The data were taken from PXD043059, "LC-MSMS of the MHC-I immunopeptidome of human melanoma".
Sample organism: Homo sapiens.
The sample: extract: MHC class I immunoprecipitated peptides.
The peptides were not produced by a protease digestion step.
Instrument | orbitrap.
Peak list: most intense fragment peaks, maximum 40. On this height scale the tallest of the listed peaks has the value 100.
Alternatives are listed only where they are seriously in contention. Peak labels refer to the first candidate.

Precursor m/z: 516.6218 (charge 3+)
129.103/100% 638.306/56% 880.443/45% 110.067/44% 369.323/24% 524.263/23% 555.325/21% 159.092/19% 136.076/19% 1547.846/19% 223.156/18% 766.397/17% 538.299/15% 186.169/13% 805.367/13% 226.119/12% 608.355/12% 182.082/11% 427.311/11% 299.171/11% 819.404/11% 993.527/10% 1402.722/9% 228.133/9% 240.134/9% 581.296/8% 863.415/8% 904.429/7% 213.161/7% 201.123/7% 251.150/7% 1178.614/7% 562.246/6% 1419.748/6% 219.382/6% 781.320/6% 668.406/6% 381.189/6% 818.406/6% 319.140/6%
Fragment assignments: 182.082 = y1 +Y, 524.263 = y3 +WR, 638.306 = y4 +N, 766.397 = y5 +K, 880.443 = y6 +N, 993.527 = y7 +L, 1178.614 = y9 +NA, 1419.748 = y11 +QL, 555.325 = b5, 668.406 = b6 +L, 863.415 = y6-NH3, 581.296 = y9-NH3²⁺, 1402.722 = y11-NH3, 240.134 = b2-NH3, 538.299 = b5-NH3, 1547.846 = precursor, 228.133 = internal LN, 299.171 = internal LNA, 136.076 = immonium Y, 159.092 = immonium W
Candidates, best first: {"KQLNALNKNWRY": "99%"}
Mods: none | Chemical formula: C70H110N22O18 | Theoretical neutral mass: 1546.8368 Da | Error: +4.3 ppm | Share of listed intensity explained: 50% | Backbone bonds with an ion: 8 of 11 | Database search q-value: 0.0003 | Protein: Aldo-keto reductase family 1 member A1 (AKR1A1, P14550) | Position in protein: 287-298 | Protein's organism: Homo sapiens | Residues the ladder does not order: Q2-L3, N4-A5, W10-R11